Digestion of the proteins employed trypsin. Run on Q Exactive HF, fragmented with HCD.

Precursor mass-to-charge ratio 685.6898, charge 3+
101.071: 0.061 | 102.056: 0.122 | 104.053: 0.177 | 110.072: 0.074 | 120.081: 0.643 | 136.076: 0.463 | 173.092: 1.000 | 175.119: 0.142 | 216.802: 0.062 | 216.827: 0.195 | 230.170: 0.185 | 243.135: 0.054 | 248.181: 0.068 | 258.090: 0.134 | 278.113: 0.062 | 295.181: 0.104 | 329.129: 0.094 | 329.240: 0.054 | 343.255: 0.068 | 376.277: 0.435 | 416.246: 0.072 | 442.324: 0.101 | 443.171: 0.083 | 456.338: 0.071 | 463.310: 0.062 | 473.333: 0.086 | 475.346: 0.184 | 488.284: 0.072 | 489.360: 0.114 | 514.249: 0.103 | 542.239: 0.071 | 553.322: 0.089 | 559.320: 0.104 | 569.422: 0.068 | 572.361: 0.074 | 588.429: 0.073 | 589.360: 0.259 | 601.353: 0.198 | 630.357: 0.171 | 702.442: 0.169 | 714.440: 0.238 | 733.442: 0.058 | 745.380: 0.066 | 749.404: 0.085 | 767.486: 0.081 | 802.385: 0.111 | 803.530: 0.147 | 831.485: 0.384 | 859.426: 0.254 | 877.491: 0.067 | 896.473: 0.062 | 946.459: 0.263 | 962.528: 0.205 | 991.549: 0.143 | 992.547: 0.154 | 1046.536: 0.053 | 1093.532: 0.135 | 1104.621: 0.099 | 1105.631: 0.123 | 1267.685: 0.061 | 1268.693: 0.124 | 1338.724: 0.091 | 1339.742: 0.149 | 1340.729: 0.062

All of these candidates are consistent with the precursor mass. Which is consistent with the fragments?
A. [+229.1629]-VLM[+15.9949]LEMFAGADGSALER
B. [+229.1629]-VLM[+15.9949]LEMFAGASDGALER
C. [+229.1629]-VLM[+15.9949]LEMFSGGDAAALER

C, i.e. [+229.1629]-VLM[+15.9949]LEMFSGGDAAALER. How many b and y ions match? 10 for A, 10 for B and 14 for C.

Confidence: firm, 99%
Peak identities: y1 (175.119) | y4 (488.284) | y5 (559.320) | y6 (630.357) | y7 (745.380) | y9 (859.426) | y10 (946.459) | y11 (1093.532) | b1 (329.240) | b2 (442.324) | b3 (589.360) | b4 (702.442) | b5 (831.485) | b6 (962.528) | b5-CH4SO (767.486) | E immonium (102.056) | M immonium (104.053) | F immonium (120.081) | tag ion (230.170)